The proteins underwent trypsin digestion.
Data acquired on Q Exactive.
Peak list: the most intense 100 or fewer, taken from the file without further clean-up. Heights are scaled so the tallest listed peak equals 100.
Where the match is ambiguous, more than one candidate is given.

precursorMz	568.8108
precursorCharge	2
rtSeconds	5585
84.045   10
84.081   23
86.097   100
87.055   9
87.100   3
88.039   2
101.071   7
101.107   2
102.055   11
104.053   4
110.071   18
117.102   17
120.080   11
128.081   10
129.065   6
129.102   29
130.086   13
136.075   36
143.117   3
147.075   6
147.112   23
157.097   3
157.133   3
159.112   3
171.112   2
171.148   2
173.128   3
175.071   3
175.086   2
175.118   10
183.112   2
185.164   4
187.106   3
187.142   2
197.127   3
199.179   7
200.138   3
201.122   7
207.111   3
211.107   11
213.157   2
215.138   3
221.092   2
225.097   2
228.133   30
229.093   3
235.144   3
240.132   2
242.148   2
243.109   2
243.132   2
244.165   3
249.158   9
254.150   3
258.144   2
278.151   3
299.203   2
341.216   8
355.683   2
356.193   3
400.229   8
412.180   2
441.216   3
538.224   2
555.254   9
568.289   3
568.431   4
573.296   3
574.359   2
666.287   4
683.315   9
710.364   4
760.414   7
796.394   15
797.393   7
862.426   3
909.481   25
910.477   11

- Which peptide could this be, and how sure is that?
  VQLIQNYMK (0.99)

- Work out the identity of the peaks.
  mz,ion
84.045,imm Q-NH3
84.081,imm K-NH3
86.097,imm L/I
87.055,imm N
87.100,imm L/I isotope
101.071,imm Q
101.107,imm K
104.053,imm M
129.102,y1-H2O
130.086,y1-NH3
136.075,imm Y
147.112,y1
200.138,a2
211.107,b2-NH3
228.133,b2
242.148,int. QL
243.109,int. QN
278.151,y2
341.216,b3
356.193,int. IQN
441.216,y3
538.224,y4-NH3
555.254,y4
666.287,y5-NH3
683.315,y5
796.394,y6
797.393,y6 isotope
909.481,y7
910.477,y7 isotope

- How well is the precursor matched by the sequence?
  Theory gives m/z 568.8103; the error is then +1.0 ppm.

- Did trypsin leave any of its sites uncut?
  No missed sites.

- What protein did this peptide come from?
  Protein THP3 (THP3, Q12049), residues 452 to 460.

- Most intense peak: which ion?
  At m/z 86.097 the ion is imm L/I, which denotes the immonium ion of leucine or isoleucine.